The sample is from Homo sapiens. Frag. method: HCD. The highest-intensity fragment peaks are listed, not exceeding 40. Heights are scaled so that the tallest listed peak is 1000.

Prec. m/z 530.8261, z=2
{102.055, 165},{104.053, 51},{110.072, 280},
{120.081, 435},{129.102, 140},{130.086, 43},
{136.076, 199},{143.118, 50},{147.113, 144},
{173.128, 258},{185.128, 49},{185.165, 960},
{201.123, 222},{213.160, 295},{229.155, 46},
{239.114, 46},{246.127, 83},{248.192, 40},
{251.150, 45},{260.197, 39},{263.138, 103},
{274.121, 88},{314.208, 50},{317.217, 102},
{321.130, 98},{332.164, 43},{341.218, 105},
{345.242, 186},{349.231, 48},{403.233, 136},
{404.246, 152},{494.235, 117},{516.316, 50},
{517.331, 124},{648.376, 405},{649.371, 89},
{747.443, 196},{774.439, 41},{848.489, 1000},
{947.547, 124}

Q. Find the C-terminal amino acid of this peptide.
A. Lysine (K).

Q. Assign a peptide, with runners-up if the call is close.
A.
1) LVTVMLSGIK [secure, 99%]

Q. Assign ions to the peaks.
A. {"y1 +K": 147.113, "y2 +I": 260.197, "y3 +G": 317.217, "y4 +S": 404.246, "y5 +L": 517.331, "y6 +M": 648.376, "y7 +V": 747.443, "y8 +T": 848.489, "y9 +V": 947.547, "b2 +LV": 213.160, "b3 +T": 314.208, "y1-H2O": 129.102, "y1-NH3": 130.086, "a2": 185.165, "int VT-CO": 173.128, "int VT": 201.123, "int TVM": 332.164, "imm M": 104.053}

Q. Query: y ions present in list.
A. y1, y2, y3, y4, y5, y6, y7, y8 and y9.